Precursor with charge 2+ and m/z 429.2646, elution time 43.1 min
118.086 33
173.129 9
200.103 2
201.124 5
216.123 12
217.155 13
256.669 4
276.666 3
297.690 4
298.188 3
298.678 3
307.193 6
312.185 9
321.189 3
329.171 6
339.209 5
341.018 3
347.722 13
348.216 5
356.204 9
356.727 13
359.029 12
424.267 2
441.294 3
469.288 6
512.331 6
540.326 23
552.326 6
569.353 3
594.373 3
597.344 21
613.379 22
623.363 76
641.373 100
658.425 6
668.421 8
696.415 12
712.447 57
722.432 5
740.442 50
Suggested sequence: AQRLATVV
Estimated confidence: 99%
Not ruled out: nothing close
Formula: C37H68N12O11 | Calculated monoisotopic mass: 856.5131 Da | Protein match: Pre-mRNA-splicing factor SYF1 (XAB2, Q9HCS7) | Measured neutral mass: 856.515 Da
Annotated peaks: 118.09 is y1, 173.13 is internal TV-28, 200.10 is b2, 201.12 is internal TV, 217.16 is y2, 312.19 is b6-18^2, 321.19 is b6^2, 356.20 is b3, 441.29 is a4, 469.29 is b4, 512.33 is a5, 540.33 is b5, 613.38 is a6, 623.36 is b6-18, 641.37 is b6, 658.43 is y6, 712.45 is a7, 722.43 is b7-18, 740.44 is b7

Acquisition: Species: Homo sapiens. Experimental condition: extract: HLA-I bound peptides (immunoprecipitation). Measurement was carried out with no protease digestion. Fragmentation: HCD; instrument: Orbitrap Fusion Lumos.